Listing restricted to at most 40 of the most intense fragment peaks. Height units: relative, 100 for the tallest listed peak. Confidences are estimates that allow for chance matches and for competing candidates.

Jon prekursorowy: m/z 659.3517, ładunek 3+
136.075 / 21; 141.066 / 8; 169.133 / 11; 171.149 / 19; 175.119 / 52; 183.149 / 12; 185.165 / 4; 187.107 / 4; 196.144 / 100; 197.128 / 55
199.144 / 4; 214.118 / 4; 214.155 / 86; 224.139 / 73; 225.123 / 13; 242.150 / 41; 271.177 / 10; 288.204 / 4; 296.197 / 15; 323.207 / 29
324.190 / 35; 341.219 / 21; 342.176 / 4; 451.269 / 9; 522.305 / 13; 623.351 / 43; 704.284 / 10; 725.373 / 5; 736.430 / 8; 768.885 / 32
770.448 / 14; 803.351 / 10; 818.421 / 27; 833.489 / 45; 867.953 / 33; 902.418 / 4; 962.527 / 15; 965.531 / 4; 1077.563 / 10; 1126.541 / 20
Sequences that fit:
1) QLVVSSERDEPITAYLR [0.99]
Modifications: none; Molecular formula: C86H142N24O29; Calculated mass: 1975.0375 Da; Precursor error: -2.1 ppm; Explained intensity: 72%; Backbone bonds with an ion: 13 of 16; Order not fixed by the main ion series: Q1-L2, S6-R8
Ions assigned:
m/z 136.075: immonium Y
m/z 171.149: internal VV-28
m/z 175.119: y1
m/z 187.107: internal VS
m/z 199.144: internal VV
m/z 214.155: a2
m/z 224.139: b2-18
m/z 225.123: b2-17
m/z 242.150: b2
m/z 271.177: y2-17
m/z 288.204: y2
m/z 323.207: b3-18
m/z 324.190: b3-17
m/z 341.219: b3
m/z 451.269: y3
m/z 522.305: y4
m/z 623.351: y5
m/z 725.373: y12^2
m/z 736.430: y6
m/z 768.885: y13^2
m/z 818.421: y14^2
m/z 833.489: y7
m/z 867.953: y15^2
m/z 962.527: y8
m/z 1077.563: y9
m/z 1126.541: b10-17

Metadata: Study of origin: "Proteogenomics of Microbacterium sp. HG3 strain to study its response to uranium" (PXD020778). Taxon: Microbacterium sp. The sample: strain: HG3. Proteolytic enzyme: trypsin. Instrument: Q Exactive HF.